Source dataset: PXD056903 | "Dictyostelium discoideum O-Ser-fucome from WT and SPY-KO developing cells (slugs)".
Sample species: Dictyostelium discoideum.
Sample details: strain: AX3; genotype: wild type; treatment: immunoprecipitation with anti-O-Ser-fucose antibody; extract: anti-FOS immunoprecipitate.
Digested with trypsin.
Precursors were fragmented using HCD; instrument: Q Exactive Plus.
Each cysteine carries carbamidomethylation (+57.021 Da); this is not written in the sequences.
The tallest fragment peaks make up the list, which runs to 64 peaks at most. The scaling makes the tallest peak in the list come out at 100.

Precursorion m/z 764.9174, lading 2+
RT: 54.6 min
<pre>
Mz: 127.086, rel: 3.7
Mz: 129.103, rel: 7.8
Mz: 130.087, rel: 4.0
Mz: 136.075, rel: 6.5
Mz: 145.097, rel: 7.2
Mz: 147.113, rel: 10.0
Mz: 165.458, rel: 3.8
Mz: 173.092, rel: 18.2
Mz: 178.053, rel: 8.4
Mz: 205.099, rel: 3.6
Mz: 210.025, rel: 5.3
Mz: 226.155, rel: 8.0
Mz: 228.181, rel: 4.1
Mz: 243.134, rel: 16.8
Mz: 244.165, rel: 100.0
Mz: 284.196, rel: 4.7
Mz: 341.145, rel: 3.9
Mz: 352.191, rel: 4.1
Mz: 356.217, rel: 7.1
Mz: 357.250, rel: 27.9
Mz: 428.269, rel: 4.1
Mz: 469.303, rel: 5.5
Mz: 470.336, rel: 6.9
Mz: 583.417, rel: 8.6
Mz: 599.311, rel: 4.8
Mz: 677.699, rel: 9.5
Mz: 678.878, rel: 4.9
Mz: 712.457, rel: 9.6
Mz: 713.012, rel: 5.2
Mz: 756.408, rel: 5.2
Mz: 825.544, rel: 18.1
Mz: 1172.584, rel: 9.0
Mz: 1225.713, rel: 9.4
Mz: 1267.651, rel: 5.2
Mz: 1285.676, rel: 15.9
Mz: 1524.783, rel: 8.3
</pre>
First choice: ATMDDGLLEIIIPK
Match probability: 0.99
Formula: C68H117N15O22S
Mass error: -1.0 ppm
Intensity explained: 80%
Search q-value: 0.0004
Organism: Dictyostelium discoideum
Observed mass: 1527.820 Da
Order not shown by the fragments: A1-T2, D4-L7
Explained peaks:
  244.165 y2
  357.250 y3
  173.092 b2
  825.544 y7
  243.134 internal-LE
  1285.676 b12
  147.113 y1
  712.457 y6
  1225.713 y11
  1172.584 b11
  583.417 y5
  226.155 y2-H2O
  129.103 y1-H2O
  145.097 a2
  356.217 internal-LLE
  470.336 y4
  469.303 internal-LLEI
  1267.651 b12-H2O
  756.408 precursor-NH3 2+
  678.878 y12 2+
  284.196 internal-GLL
  130.087 y1-NH3